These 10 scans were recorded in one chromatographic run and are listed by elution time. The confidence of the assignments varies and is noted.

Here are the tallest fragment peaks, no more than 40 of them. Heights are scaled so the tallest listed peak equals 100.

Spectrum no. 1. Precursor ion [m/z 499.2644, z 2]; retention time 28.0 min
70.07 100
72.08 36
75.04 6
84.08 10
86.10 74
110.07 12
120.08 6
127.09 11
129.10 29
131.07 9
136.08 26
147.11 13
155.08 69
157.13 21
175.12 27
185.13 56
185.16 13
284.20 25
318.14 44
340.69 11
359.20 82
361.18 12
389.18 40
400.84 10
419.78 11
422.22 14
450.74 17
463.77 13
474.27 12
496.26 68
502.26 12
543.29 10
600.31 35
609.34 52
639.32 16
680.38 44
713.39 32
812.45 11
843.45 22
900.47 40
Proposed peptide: PGYALHPSR
P(correct): 0.99
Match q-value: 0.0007
Fragment annotation: 175.12: y1, 359.20: y3, 496.26: y4, 609.34: y5, 680.38: y6, 340.69: y6++, 843.45: y7, 422.22: y7++, 900.47: y8, 450.74: y8++, 155.08: b2, 318.14: b3, 389.18: b4, 502.26: b5, 639.32: b6, 127.09: a2, 361.18: a4, 474.27: a5, 157.13: int. AL-CO, 185.13: int. AL, 70.07: imm P, 86.10: imm L/I, 110.07: imm H, 136.08: imm Y

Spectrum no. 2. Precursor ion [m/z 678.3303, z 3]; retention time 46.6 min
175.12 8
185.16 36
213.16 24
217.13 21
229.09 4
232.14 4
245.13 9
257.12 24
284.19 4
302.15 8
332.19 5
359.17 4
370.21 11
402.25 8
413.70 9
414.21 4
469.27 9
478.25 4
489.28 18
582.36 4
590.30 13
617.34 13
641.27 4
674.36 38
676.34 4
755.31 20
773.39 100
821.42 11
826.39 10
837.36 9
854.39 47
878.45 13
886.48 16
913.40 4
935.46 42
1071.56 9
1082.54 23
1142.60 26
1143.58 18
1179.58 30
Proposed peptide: NNFHQNVPFGGFGQSGIGR
P(correct): 0.99
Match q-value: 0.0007
Source protein: Aldehyde dehydrogenase 5, mitochondrial (ALD5, P40047)
Location: 477-495
Fragment annotation: 175.12: y1, 232.14: y2, 402.25: y4, 489.28: y5, 617.34: y6, 674.36: y7, 821.42: y8, 878.45: y9, 935.46: y10, 1082.54: y11, 1179.58: y12, 590.30: y12++, 229.09: b2, 641.27: b5, 755.31: b6, 854.39: b7, 837.36: b7-NH3, 826.39: a7, 217.13: int. PF-CO, 245.13: int. PF, 302.15: int. PFG, 359.17: int. PFGG

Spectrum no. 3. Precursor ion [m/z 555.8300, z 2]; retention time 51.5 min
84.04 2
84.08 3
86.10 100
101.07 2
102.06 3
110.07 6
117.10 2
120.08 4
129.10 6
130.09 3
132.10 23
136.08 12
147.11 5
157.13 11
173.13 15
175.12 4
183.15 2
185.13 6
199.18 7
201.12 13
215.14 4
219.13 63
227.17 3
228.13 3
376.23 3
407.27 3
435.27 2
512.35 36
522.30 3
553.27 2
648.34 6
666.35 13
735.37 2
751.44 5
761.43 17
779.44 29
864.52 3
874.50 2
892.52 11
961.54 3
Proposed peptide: LIAHSGSLISL
P(correct): 0.99
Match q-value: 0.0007
Source protein: Nucleolar protein 58 (NOP58, Q12499)
Location: 299-309
Fragment annotation: 132.10: y1, 219.13: y2, 227.17: b2, 435.27: b4, 522.30: b5, 666.35: b7, 779.44: b8, 892.52: b9, 201.12: y2-H2O, 648.34: b7-H2O, 761.43: b8-H2O, 961.54: b10-H2O, 199.18: a2, 407.27: a4, 751.44: a8, 864.52: a9, 157.13: int. IA-CO, 185.13: int. IA, 86.10: imm L/I, 110.07: imm H

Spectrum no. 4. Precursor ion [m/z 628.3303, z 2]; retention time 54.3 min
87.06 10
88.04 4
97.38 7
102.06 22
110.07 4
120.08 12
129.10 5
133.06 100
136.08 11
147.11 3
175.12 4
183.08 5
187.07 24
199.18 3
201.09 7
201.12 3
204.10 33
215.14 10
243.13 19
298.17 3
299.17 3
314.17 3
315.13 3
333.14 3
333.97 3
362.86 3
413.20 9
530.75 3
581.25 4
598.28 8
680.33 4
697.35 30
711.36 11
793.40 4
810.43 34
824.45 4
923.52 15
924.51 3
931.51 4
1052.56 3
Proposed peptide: VPLSDNAIIEAN
P(correct): 0.85
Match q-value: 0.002
Fragment annotation: 133.06: y1, 204.10: y2, 333.14: y3, 697.35: b7, 810.43: b8, 923.52: b9, 1052.56: b10, 187.07: y2-NH3, 315.13: y3-H2O, 680.33: b7-NH3, 793.40: b8-NH3, 183.08: int. EA-H2O, 201.09: int. EA, 201.12: int. LS, 215.14: int. IE-CO, 243.13: int. IE, 298.17: int. PLS, 299.17: int. NAI, 314.17: int. IEA, 413.20: int. PLSD, 598.28: int. PLSDNA, 87.06: imm N, 88.04: imm D, 102.06: imm E

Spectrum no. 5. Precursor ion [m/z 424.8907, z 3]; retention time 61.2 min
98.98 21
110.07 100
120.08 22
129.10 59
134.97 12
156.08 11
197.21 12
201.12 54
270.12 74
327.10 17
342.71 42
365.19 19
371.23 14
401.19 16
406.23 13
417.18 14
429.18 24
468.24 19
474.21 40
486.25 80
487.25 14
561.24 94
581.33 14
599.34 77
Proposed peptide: DLKEILSGFHN
P(correct): 0.99
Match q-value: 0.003
Source protein: Large ribosomal subunit protein P1B (RPP1B, P10622)
Location: 52-62
Fragment annotation: 270.12: y2, 417.18: y3, 474.21: y4, 561.24: y5, 486.25: b4, 599.34: b5, 468.24: b4-H2O, 581.33: b5-H2O, 201.12: a2, 371.23: int. LKE, 429.18: int. SGFH, 110.07: imm H, 120.08: imm F

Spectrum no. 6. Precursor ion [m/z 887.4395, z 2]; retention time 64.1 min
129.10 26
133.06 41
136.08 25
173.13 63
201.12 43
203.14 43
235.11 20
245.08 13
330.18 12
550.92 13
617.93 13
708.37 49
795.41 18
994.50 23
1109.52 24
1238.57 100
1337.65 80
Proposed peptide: KAMYTLSAQDEVFSLA
P(correct): 0.90
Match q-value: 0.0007
Source protein: Small ribosomal subunit protein RACK1 (ASC1, P38011)
Location: 229-244
Fragment annotation: 203.14: y2, 708.37: b6, 795.41: b7, 994.50: b9, 1109.52: b10, 1238.57: b11, 1337.65: b12, 173.13: int. LS-CO, 201.12: int. LS, 235.11: int. FS, 245.08: int. DE, 136.08: imm Y

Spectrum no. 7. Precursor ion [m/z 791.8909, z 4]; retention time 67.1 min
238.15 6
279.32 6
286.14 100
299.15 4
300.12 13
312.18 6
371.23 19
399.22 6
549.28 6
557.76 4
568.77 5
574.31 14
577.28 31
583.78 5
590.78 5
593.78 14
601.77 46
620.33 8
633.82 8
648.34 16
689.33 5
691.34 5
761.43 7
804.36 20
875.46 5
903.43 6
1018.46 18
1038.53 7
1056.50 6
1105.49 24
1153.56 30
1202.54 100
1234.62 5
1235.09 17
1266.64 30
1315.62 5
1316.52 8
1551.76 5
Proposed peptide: AARGLDIPNVTHVINYDLPSDVDDYVHR
P(correct): 0.90
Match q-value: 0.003
Source protein: ATP-dependent RNA helicase DED1 (DED1, P06634)
Location: 459-486
Fragment annotation: 312.18: y2, 574.31: y4, 689.33: y5, 804.36: y6, 903.43: y7, 1018.46: y8, 1105.49: y9, 1202.54: y10, 601.77: y10++, 1315.62: y11, 286.14: int. GLD, 300.12: int. PSD, 399.22: int. GLDI, 549.28: int. PNVTH, 648.34: int. PNVTHV

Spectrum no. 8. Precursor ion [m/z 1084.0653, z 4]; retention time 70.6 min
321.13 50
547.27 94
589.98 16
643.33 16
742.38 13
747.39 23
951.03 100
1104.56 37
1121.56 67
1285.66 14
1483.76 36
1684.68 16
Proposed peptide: EVAHNVQELTPQVEAVTPLINEPEPLPTPEAQISIPESSK as its M+2 isotope
P(correct): 0.60
Fragment annotation: 547.27: y5, 747.39: y7, 1285.66: y12, 643.33: y12++, 1483.76: y14, 742.38: y14++, 1121.56: b10

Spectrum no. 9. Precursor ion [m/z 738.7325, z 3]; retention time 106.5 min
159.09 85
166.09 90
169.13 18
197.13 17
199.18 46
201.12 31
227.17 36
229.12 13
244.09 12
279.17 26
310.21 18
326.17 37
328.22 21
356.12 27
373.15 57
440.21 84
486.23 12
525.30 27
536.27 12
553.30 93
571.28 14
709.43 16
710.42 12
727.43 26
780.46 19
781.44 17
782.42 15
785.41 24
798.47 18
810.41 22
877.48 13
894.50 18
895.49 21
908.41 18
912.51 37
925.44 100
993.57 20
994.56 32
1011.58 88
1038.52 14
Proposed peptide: LLTLTNAANVPVENIWADIF
P(correct): 0.90
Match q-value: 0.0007
Source protein: Large ribosomal subunit protein P1A (RPP1A, P05318)
Location: 26-45
Fragment annotation: 166.09: y1, 279.17: y2, 227.17: b2, 328.22: b3, 727.43: b7, 798.47: b8, 912.51: b9, 1011.58: b10, 310.21: b3-H2O, 709.43: b7-H2O, 780.46: b8-H2O, 781.44: b8-NH3, 894.50: b9-H2O, 895.49: b9-NH3, 993.57: b10-H2O, 994.56: b10-NH3, 199.18: a2, 169.13: int. VP-CO, 197.13: int. VP, 201.12: int. VE-CO, 229.12: int. VE, 244.09: int. EN, 326.17: int. PVE, 373.15: int. WAD, 440.21: int. PVEN, 486.23: int. IWAD, 553.30: int. PVENI, 159.09: imm W

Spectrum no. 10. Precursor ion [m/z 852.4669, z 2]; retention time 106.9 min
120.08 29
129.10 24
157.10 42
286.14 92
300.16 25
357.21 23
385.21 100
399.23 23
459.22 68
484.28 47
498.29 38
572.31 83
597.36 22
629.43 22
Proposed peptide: GVEVVLPVDFIIADAF
P(correct): 0.85
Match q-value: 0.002
Source protein: Phosphoglycerate kinase (PGK1, P00560)
Location: 275-290
Fragment annotation: 157.10: b2, 286.14: b3, 385.21: b4, 484.28: b5, 597.36: b6, 129.10: a2, 357.21: a4, 300.16: int. IAD, 459.22: int. PVDF, 572.31: int. PVDFI, 120.08: imm F

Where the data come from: Organism(s): Saccharomyces cerevisiae. The study tests whether N-terminal acetyltransferases NatA, NatB and NatC bind translating ribosomes that make specific sets of proteins, especially mitochondrial precursors for NatC. Protein A-tagged catalytic subunits (Ard1p, Nat3p, Mak3p) were immunoprecipitated by selective translating ribosome affinity purification, with an untagged strain as control. Co-purified proteins were identified by label-free LC-MS/MS in two independent experiments. Protein digestion was performed with trypsin. Instrument and fragmentation method: Q Exactive, HCD.